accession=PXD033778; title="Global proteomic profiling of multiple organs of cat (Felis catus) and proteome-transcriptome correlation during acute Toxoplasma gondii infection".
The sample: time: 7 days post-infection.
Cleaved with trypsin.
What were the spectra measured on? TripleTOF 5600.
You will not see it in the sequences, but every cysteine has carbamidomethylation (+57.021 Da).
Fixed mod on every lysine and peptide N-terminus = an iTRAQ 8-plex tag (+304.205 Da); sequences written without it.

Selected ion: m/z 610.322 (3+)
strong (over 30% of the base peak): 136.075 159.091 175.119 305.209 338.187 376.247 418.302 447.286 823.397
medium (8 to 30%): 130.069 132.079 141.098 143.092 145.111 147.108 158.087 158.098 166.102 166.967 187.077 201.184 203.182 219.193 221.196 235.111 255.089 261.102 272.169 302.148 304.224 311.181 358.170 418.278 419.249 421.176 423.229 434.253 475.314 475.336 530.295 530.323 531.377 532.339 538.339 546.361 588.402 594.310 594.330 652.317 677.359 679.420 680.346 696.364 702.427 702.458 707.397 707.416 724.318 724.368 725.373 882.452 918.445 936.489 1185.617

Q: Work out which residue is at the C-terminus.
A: Arginine, symbol R.

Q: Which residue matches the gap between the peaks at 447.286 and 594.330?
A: Here the gap is 147.044, a match for methionine (M) with oxidation with its residue mass of 147.035.

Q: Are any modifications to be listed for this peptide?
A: Yes, this peptide has oxidation on M3.

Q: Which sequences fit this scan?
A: AAM[Oxidation]IWIVGEYAER, secure, 99%

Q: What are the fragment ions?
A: 136.075 -> immonium Y, 159.091 -> immonium W, 175.119 -> y(1), 358.170 -> y(3)-NH3, 376.247 -> b(1), 447.286 -> b(2), 530.323 -> b(3)-CH4SO, 594.330 -> b(3), 707.397 -> b(4), 724.318 -> y(6), 823.397 -> y(7), 936.489 -> y(8)